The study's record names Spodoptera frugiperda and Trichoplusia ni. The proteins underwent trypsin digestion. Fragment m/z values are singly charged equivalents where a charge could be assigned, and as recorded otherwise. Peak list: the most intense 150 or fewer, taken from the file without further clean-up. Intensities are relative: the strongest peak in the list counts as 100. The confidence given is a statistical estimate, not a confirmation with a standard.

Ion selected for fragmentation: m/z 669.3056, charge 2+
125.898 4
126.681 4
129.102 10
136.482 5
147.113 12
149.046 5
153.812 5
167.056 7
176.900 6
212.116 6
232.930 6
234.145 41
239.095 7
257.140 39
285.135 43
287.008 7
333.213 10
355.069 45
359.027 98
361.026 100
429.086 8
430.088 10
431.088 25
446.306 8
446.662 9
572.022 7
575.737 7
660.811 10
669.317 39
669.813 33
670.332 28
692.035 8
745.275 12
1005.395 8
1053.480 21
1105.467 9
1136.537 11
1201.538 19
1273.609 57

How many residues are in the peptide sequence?
11 residues in total.

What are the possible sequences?
HFDETDM[Oxidation]LVSK
P(correct): 99%

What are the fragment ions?
129.102 -> y1-H2O; 147.113 -> y1; 234.145 -> y2; 257.140 -> a2; 285.135 -> b2; 333.213 -> y3; 446.306 -> y4; 446.662 -> b7++; 745.275 -> b6; 1005.395 -> b8; 1053.480 -> y9

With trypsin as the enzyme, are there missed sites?
It has none.